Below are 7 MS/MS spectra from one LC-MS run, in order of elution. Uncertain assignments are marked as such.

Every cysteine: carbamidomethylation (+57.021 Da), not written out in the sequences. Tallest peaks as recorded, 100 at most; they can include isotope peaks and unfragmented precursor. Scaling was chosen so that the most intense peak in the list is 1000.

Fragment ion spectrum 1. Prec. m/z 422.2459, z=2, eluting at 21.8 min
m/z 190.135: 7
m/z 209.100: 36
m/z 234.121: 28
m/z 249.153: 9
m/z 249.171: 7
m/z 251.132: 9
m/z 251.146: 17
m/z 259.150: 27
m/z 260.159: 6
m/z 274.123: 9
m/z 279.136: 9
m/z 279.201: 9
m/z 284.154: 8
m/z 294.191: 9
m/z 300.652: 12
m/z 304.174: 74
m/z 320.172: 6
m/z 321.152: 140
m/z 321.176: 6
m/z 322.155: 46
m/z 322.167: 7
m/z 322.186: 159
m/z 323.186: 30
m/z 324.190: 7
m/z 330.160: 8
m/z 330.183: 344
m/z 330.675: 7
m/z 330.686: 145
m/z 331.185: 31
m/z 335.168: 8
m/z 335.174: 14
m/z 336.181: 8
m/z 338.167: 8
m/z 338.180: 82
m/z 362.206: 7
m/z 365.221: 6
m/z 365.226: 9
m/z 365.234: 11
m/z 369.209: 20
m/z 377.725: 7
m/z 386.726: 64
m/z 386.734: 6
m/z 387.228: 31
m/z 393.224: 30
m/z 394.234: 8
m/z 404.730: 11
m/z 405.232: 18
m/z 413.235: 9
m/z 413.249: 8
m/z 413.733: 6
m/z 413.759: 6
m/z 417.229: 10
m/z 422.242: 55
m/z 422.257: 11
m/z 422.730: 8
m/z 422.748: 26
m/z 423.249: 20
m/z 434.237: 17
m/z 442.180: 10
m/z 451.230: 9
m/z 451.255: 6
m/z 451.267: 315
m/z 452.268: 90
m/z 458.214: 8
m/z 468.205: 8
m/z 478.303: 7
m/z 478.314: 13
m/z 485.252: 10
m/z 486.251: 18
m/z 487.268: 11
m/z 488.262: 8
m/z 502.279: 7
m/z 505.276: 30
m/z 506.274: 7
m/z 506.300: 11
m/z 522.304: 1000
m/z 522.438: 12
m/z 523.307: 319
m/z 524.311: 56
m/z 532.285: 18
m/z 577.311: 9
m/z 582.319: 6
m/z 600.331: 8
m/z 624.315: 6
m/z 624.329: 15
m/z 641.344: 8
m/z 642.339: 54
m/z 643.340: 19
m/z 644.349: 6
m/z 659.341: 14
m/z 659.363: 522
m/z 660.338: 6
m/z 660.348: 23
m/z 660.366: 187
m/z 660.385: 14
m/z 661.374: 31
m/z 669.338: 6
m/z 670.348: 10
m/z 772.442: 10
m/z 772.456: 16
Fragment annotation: y2 +YR at 338.180, y3 +I at 451.267, y4 +A at 522.304, y5 +H at 659.363, y5^2 at 330.183, y6 +L at 772.442, y6^2 at 386.726, b3 +ALH at 322.186, b4 +A at 393.224, b5 +I at 506.300, y2-18 at 320.172, y2-17 at 321.152, y3-17 at 434.237, y4-17 at 505.276, y5-17 at 642.339, b3-18 at 304.174, a3 at 294.191, a4 at 365.226, a5 at 478.314, parent-18^2 at 413.235, parent^2 at 422.242, HAIY internal at 485.252, y2-17+i at 322.155, b3+i at 323.186, b3+2i at 324.190, y5^2+i at 330.686, y5^2+2i at 331.185, y6^2+i at 387.228, parent-18^2+i at 413.733, parent^2+i at 422.748, parent^2+2i at 423.249, y3+i at 452.268, y4+i at 523.307, y4+2i at 524.311, y5-17+i at 643.340, y5-17+2i at 644.349, y5+i at 660.366, y5+2i at 661.374
What it could be:
#1 ALHAIYR - 99%
PTMs: none; Calculated mass: 842.4763 Da; Cleavages seen: 5 of 6; Protein match: Crotonobetainyl-CoA reductase (NEF87_003131, A0ABY6HW85); Residues: 138-144

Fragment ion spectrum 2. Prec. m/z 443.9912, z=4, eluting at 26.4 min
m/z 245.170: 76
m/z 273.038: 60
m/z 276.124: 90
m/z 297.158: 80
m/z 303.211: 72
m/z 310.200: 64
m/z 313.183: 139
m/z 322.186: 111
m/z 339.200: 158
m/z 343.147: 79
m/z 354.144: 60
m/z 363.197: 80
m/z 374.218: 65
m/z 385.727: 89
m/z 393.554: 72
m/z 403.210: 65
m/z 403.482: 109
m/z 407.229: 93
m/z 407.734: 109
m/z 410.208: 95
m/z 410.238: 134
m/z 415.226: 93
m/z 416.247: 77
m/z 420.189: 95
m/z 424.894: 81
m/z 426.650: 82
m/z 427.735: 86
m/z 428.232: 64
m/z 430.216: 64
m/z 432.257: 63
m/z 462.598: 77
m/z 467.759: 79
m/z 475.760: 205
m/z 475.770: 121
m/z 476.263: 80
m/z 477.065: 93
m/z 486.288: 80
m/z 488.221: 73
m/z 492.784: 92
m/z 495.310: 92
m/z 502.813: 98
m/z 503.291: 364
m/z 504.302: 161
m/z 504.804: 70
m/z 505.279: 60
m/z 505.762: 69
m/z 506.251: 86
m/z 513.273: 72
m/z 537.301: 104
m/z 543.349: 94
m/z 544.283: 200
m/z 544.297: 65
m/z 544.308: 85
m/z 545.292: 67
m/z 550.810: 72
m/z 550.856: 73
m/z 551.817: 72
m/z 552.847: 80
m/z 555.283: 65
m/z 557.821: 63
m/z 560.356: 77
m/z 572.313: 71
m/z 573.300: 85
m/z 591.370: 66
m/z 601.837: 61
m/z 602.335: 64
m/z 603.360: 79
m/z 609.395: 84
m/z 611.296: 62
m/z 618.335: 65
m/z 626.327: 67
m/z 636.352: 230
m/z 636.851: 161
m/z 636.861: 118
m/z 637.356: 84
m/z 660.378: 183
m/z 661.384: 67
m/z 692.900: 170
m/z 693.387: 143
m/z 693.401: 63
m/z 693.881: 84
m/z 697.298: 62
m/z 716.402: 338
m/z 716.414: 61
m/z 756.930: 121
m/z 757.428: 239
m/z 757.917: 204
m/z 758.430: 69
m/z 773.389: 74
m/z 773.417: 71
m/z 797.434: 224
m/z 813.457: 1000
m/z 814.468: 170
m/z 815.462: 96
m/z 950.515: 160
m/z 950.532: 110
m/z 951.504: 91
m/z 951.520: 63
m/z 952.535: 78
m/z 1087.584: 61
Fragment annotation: y2 +KR at 303.211, y3 +E at 432.257, y4 +A at 503.291, y6 +NV at 716.402, y7 +P at 813.457, y7^2 at 407.229, y8 +H at 950.515, y8^2 at 475.760, y9 +H at 1087.584, y9^2 at 544.297, y9^3 at 363.197, y11^2 +AI at 636.352, y12^2 +I at 692.900, y14^2 +GA at 756.930, y15^3 +P at 537.301, b6 at 573.300, y3-17 at 415.226, b6-18 at 555.283, AIH internal at 322.186, PGAI internal at 339.200, PGAIA internal at 410.238, y8^2+i at 476.263, y11^2+i at 636.851, y11^2+2i at 637.356, y12^2+i at 693.401, y7+i at 814.468, y8+i at 951.520
What it could be:
#1 YPGAIAIHHPNVAEKR - 99%
PTMs: none; Calculated mass: 1771.9482 Da; Cleavages seen: 12 of 15; Protein match: Protease 1 (P15636); Residues: 346-361

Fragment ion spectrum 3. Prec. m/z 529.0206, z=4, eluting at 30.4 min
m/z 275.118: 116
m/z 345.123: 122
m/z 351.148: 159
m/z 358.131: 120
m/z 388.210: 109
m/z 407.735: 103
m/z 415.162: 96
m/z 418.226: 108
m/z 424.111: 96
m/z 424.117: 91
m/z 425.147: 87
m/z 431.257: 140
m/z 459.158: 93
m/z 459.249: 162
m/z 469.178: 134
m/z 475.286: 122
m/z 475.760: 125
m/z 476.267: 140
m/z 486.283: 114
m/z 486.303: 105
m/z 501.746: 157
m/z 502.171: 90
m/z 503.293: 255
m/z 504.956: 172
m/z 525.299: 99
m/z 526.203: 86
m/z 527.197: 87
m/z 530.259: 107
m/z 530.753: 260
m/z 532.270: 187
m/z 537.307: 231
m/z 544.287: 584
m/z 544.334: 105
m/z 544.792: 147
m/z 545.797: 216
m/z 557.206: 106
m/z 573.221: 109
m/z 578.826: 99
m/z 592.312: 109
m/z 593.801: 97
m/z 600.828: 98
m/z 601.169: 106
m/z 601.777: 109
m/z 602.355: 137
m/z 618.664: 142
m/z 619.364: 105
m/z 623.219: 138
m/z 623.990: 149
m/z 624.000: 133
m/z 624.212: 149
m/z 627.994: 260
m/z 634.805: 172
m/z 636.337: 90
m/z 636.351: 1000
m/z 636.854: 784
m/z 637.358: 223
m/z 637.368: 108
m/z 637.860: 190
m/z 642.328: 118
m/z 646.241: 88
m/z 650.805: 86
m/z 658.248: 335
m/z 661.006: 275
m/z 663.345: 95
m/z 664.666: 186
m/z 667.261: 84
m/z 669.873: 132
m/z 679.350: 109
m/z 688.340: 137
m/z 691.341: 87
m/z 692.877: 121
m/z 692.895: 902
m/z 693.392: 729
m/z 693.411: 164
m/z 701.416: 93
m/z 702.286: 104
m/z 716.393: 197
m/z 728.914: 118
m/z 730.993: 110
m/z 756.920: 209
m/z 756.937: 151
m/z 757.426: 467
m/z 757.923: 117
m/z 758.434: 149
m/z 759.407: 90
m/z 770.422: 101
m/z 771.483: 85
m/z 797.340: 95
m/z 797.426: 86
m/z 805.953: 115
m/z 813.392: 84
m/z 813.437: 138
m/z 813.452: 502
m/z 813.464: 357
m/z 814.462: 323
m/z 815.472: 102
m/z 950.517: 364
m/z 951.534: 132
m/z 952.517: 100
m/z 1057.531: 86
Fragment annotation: nothing assigned
What it could be: unassigned

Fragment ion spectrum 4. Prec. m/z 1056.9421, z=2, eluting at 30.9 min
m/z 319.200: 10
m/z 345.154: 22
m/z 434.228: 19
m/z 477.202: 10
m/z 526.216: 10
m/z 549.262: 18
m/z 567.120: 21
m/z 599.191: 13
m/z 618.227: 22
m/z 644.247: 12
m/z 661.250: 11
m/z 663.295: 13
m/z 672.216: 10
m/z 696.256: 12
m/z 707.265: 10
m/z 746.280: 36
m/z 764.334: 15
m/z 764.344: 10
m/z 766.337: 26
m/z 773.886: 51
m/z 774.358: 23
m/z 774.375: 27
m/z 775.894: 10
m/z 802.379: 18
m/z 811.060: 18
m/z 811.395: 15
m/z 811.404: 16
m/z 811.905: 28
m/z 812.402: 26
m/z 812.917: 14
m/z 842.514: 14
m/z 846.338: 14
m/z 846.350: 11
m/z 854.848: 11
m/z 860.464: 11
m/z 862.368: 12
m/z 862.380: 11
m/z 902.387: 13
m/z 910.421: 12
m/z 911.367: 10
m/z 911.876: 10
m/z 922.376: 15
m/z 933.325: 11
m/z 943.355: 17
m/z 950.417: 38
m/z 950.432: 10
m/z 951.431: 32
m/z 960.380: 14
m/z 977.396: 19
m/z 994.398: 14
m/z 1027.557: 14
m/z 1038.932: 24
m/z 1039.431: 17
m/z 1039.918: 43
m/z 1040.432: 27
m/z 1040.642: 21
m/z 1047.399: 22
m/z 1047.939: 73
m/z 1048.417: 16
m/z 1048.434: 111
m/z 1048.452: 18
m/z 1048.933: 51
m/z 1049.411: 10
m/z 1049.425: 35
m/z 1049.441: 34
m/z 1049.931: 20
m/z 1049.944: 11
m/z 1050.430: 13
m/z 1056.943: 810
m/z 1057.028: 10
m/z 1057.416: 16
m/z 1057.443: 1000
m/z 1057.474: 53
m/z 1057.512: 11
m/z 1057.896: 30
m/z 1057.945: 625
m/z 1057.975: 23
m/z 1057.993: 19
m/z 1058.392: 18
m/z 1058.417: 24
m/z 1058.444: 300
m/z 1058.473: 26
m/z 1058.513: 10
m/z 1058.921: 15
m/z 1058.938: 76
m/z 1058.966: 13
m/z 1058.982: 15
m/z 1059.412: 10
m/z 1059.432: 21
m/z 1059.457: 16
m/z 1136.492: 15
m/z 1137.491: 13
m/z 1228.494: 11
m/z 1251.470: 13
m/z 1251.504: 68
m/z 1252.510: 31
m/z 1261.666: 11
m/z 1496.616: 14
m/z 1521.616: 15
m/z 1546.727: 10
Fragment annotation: y3 +ATK at 319.200, y4 +D at 434.228, y5 +D at 549.262, y6 +N at 663.295, y7 +T at 764.344, y8 +W at 950.417, y10 +GE at 1136.492, y11 +D at 1251.504, y14 +NGV at 1521.616, y17^2 +AND at 911.367, b4 at 477.202, b8 at 862.368, b9 +D at 977.396, y17-18^2 at 902.387, b3-18 at 345.154, b7-17 at 746.280, b9-17 at 960.380, parent-18^2 at 1047.939, parent-17^2 at 1048.434, parent^2 at 1056.943, y17^2+i at 911.876, parent-17^2+i at 1048.933, parent-17^2+2i at 1049.425, parent-17^2+2i at 1049.441, parent-17^2+3i at 1049.931, parent-17^2+3i at 1049.944, parent^2+i at 1057.443, y10+i at 1137.491, y11+i at 1252.510
What it could be:
#1 QYANDNGVDGEWTNDDATK - 75%

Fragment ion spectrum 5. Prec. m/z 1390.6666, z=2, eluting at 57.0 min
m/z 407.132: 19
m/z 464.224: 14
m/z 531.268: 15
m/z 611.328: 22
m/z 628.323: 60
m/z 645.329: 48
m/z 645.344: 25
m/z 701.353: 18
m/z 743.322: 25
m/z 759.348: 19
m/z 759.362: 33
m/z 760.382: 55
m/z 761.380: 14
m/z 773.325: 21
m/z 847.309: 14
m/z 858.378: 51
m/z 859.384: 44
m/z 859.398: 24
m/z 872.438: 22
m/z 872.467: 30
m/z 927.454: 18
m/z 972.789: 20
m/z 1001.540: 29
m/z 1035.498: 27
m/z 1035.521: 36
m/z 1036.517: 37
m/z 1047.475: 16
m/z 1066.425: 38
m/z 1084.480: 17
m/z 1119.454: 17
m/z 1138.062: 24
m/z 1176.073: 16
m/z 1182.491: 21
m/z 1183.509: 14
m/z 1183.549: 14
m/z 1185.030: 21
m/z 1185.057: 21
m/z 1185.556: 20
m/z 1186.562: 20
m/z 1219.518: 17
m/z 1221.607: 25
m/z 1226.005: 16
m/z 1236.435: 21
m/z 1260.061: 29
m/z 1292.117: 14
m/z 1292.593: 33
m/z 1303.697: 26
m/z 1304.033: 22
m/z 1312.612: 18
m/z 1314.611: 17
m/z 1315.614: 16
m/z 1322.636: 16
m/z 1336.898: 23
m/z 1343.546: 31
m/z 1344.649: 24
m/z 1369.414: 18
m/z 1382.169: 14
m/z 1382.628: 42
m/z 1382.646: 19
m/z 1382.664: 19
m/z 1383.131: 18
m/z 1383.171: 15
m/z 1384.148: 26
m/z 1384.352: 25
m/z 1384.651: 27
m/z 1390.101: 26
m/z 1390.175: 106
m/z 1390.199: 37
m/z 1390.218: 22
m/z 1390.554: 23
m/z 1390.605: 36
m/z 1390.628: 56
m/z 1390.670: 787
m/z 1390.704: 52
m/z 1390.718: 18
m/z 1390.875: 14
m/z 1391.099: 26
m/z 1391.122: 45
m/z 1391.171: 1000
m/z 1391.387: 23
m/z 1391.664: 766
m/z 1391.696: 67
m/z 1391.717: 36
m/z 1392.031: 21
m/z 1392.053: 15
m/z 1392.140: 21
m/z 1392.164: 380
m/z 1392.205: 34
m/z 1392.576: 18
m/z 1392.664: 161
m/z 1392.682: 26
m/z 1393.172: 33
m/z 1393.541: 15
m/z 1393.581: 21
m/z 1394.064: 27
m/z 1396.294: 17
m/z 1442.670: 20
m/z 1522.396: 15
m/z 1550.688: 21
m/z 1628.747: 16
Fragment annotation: y5 at 645.329, y6 +N at 759.362, y7 +I at 872.467, y8 +Y at 1035.521, y9 +W at 1221.607, y10 +T at 1322.636, b6 at 628.323, b8 +DD at 858.378, b10 +PE at 1084.480, b11 +V at 1183.549, parent-17^2 at 1382.169, b8+i at 859.384, y8+i at 1036.517, parent-17^2+i at 1382.664, parent-17^2+2i at 1383.171
What it could be:
#1 VVDVSQDDPEVQFTWYINNEQVR - 90%
PTMs: none; Calculated mass: 2779.3089 Da; Cleavages seen: 10 of 22

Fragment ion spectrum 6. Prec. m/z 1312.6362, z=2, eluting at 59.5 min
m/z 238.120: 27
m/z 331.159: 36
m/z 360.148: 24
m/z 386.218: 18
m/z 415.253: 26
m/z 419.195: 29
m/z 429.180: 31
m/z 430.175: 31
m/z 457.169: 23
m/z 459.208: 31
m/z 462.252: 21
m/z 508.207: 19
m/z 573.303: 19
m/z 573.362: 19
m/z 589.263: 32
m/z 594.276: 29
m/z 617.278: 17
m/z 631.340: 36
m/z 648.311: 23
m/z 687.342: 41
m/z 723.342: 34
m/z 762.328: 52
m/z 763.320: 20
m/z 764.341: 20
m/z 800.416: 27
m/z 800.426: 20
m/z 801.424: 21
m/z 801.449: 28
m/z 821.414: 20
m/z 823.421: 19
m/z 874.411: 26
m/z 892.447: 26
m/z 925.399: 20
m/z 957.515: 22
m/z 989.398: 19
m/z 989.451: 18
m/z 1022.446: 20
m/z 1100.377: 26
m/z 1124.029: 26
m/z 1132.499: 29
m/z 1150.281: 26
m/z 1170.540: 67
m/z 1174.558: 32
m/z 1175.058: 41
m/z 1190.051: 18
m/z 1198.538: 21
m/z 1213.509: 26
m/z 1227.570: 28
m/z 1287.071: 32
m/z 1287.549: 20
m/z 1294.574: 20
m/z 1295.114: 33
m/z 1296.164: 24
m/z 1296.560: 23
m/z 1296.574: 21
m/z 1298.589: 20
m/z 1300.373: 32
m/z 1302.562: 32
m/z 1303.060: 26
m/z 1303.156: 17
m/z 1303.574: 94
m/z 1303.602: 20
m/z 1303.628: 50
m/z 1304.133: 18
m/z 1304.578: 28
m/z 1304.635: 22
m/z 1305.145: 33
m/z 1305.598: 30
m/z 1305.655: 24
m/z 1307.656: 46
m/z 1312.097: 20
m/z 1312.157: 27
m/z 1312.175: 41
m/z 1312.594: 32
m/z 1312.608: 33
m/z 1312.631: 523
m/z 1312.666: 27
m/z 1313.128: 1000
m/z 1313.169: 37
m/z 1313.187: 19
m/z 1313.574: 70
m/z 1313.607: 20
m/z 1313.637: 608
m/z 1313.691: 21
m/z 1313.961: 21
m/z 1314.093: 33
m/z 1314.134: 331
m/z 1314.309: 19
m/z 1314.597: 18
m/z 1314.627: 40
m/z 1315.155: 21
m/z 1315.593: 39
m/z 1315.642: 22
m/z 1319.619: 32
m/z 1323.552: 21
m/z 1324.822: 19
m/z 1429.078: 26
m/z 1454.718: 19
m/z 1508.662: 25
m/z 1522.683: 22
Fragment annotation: y3 +NPR at 386.218, y6 +DVS at 687.342, y7 +L at 800.426, y12 at 1307.656, y13 +F at 1454.718, y21^2 at 1124.029, y22^2 +T at 1174.558, b5 at 594.276, b8 +GAV at 821.414, b9 +A at 892.447, b11 +DY at 1170.540, b10-18 at 989.451, parent-18^2 at 1303.628, parent^2 at 1312.631, y7+i at 801.424, y22^2+i at 1175.058, parent-18^2+i at 1304.133, parent-18^2+2i at 1304.635, parent-18^2+3i at 1305.145, parent^2+i at 1313.128
What it could be:
#1 IYTTN[Deamidated]GAVADYFSTYGVLDVSNPR - 95%
PTMs: deamidation on N5; Calculated mass: 2623.2442 Da; Cleavages seen: 10 of 23; Protein match: Crotonobetainyl-CoA reductase (NEF87_003131, A0ABY6HW85); Residues: 184-207

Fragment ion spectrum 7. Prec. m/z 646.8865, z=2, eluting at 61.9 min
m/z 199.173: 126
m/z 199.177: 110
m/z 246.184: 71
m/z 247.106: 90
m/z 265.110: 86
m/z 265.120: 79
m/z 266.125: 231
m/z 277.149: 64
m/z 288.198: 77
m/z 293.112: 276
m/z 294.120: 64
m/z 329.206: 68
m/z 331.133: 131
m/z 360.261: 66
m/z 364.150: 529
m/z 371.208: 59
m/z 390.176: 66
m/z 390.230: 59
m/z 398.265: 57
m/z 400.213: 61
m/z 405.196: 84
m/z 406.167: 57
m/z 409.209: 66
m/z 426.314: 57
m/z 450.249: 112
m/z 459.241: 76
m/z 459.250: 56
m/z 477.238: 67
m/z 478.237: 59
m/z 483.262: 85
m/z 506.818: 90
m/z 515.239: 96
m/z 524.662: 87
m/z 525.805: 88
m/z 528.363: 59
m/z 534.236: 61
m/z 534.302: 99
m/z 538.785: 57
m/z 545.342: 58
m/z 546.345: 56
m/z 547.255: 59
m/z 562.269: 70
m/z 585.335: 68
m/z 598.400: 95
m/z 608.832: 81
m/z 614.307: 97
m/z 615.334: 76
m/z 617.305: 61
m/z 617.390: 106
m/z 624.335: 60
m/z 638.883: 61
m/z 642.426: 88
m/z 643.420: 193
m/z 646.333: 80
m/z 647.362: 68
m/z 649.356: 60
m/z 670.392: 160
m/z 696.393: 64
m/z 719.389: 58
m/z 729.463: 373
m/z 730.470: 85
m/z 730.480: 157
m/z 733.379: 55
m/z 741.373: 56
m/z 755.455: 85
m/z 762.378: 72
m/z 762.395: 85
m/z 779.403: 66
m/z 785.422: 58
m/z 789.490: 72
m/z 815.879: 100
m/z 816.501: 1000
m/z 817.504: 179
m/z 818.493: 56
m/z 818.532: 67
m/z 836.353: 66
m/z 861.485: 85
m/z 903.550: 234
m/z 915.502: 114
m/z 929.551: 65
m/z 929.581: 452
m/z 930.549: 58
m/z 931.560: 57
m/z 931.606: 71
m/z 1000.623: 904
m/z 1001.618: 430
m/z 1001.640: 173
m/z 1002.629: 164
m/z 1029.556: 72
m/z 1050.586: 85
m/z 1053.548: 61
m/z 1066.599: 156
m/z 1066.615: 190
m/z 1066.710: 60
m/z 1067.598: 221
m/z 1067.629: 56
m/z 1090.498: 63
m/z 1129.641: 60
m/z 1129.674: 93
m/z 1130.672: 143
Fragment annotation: y2 +LR at 288.198, y5 +QIL at 642.426, y6 +F at 789.490, y7 +N at 903.550, y8 +Y at 1066.599, b3 +LLY at 390.230, b6 +NFQ at 779.403, b6-17 at 762.378, a2 at 199.177
What it could be:
#1 LLYNFQILLR - 85%
PTMs: none; Calculated mass: 1291.7652 Da; Cleavages seen: 6 of 9; Protein match: ATP-dependent endonuclease (NEF87_004852, A0ABY6I0B8); Residues: 236-245

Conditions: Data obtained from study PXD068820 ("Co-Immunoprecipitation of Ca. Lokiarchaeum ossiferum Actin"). The analysed material came from Candidatus Lokiarchaeum ossiferum. The enzyme used for digestion was trypsin. Analysis was carried out on timsTOF HT.